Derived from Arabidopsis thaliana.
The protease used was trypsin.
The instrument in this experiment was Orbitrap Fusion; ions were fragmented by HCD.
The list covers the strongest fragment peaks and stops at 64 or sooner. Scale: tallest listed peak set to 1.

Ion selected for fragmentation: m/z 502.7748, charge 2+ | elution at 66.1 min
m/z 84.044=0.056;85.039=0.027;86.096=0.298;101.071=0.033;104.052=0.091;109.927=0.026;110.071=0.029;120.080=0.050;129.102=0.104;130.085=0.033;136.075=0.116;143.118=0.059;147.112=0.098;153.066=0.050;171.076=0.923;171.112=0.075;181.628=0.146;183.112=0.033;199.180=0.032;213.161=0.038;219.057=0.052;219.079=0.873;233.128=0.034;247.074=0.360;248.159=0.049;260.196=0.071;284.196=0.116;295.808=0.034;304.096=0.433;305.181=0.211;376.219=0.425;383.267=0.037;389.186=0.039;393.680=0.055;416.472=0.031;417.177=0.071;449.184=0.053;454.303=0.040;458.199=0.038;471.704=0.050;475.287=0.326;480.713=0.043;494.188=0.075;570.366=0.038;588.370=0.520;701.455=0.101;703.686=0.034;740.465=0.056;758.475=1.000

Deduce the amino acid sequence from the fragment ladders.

The precursor m/z of 502.7748 at charge 2+ translates to a neutral mass of 1003.535 Da.

Starting from water plus a proton (19.018), the y series reads from the C-terminus:
y1 147.112: +128.094 = K
y2 248.159: +101.047 = T
y3 305.181: +57.022 = G
y4 376.219: +71.038 = A
y5 475.287: +99.068 = V
y6 588.370: +113.083 = L/I
y7 701.455: +113.085 = L/I
y8 758.475: +57.020 = G
From the final y ion to the full peptide (MH+): 246.07 = tentatively D + M, order unknown

b ions in order from the N-terminus, measured from a proton (1.007):
b2 247.074: +246.067 = tentatively D + M, order unknown
b3 304.096: +57.022 = G
b4 417.177: +113.081 = L/I

So far the sequence reads {246.067}GLLVAGTK, with masses in place of the unread parts. Any L could be I.

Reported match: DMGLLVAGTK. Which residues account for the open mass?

- DM: calculated 246.067, observed 246.067
Peptide mass: 1003.537 Da (calculated).

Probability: 0.99
Fragment annotation: [(86.10, "L/I immonium"), (104.05, "M immonium"), (129.10, "y1-H2O"), (130.09, "y1-NH3"), (143.12, "internal GL-CO"), (147.11, "y1"), (171.11, "internal GL"), (213.16, "internal LV"), (219.08, "a2"), (247.07, "b2"), (248.16, "y2"), (284.20, "internal GLL"), (304.10, "b3"), (305.18, "y3"), (376.22, "y4"), (383.27, "internal GLLV"), (389.19, "a4"), (417.18, "b4"), (475.29, "y5"), (588.37, "y6"), (701.46, "y7"), (740.47, "y8-H2O"), (758.48, "y8")]